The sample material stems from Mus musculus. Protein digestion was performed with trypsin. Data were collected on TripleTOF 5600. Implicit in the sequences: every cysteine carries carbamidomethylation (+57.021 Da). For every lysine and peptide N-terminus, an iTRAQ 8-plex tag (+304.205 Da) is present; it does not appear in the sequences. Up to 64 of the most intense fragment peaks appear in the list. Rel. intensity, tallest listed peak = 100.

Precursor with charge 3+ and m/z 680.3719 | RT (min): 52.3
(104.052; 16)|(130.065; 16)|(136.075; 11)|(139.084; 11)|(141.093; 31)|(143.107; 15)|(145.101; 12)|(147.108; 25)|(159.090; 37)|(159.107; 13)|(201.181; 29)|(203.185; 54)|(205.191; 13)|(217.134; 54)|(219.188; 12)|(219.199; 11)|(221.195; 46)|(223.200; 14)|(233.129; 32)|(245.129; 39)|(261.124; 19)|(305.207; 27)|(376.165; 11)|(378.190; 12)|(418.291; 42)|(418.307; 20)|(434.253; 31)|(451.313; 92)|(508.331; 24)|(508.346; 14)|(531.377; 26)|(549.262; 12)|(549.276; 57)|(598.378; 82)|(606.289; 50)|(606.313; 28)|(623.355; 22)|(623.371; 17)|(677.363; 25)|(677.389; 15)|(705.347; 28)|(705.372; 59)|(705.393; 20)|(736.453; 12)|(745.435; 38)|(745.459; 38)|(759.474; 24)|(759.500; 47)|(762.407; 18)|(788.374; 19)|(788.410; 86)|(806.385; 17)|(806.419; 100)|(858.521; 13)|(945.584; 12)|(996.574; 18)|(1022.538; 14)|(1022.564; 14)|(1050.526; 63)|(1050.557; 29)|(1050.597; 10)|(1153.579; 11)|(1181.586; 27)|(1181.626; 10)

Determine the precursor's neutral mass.
From (m/z − 1.00728) × 3 we get 2038.094 Da.

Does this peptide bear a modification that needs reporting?
The answer is no.

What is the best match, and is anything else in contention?
EDGVTPFMIFFK [confident]

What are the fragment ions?
104.052: imm(M) | 376.165: internal PFM | 434.253: b1 | 451.313: y1 | 549.276: b2 | 598.378: y2 | 606.313: b3 | 705.372: b4 | 745.459: y3 | 788.410: b5-H2O | 806.419: b5 | 1022.538: a7 | 1050.526: b7 | 1153.579: a8 | 1181.586: b8

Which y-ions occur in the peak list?
y1, y2 and y3.

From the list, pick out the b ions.
b1, b2, b3, b4, b5, b7 and b8.

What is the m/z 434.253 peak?
The signal at m/z 434.253 corresponds to b1, namely the first residue (E), charge 1+.